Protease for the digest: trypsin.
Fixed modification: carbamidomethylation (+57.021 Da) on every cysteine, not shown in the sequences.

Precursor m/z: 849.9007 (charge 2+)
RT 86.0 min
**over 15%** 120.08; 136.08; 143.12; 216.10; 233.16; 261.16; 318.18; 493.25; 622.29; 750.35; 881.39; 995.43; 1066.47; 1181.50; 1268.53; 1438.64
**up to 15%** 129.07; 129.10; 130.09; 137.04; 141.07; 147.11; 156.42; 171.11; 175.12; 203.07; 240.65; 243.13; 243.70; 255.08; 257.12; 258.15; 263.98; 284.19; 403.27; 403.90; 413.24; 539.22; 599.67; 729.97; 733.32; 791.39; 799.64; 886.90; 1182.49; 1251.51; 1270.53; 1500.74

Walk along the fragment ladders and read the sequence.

Taking the precursor at m/z 849.9007 with its charge of 2+, we get a neutral mass of 1697.787 Da.

y series, reading in from the C-terminus, initial value water plus a proton (19.018):
y1 175.12: +156.10 = R
y ion 493.25: +318.13 = a stretch that the mass alone does not identify
y ion 622.29: +129.04 = E
y ion 750.35: +128.06 = Q
y ion 881.39: +131.04 = M
y ion 995.43: +114.04 = N
y ion 1066.47: +71.04 = A
y ion 1181.50: +115.03 = D
y ion 1268.53: +87.03 = S
y ion 1438.64: +170.11 = a gap that could be A + V, or G + L/I
Beyond the last y ion, up to the whole peptide (MH+): 260.15 = a gap that could be F + L/I

Here is the b series, read from the N-terminus and starting from a proton (1.007):
b2 261.16: +260.15 = a gap that could be F + L/I
b3 318.18: +57.02 = G

Given the precursor mass, the b ion at 318.18 and the y ion at 1268.53 break bonds that are 113.09 apart: L/I

These singly charged ions give only part of the sequence: <gap 260.15>GLSDANMQE<gap 318.13>R. Any L could be I.

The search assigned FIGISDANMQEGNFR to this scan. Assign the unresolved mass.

The gap of 260.15 is FI, calculated 260.152.
The gap of 318.13 is GNF, calculated 318.133.
Whole peptide: calculated 1697.783 Da, measured 1697.787.

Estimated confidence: 99%
Marked peaks:
- 120.08: imm(F)
- 143.12: int IG-CO
- 171.11: int IG
- 175.12: y1+
- 203.07: int SD
- 233.16: a2+
- 258.15: int GIS
- 261.16: b2+
- 284.19: int IGI
- 318.18: b3+
- 493.25: y4+
- 622.29: y5+
- 733.32: y6-NH3+
- 750.35: y6+
- 881.39: y7+
- 995.43: y8+
- 1066.47: y9+
- 1181.50: y10+
- 1251.51: y11-NH3+
- 1268.53: y11+
- 1438.64: y13+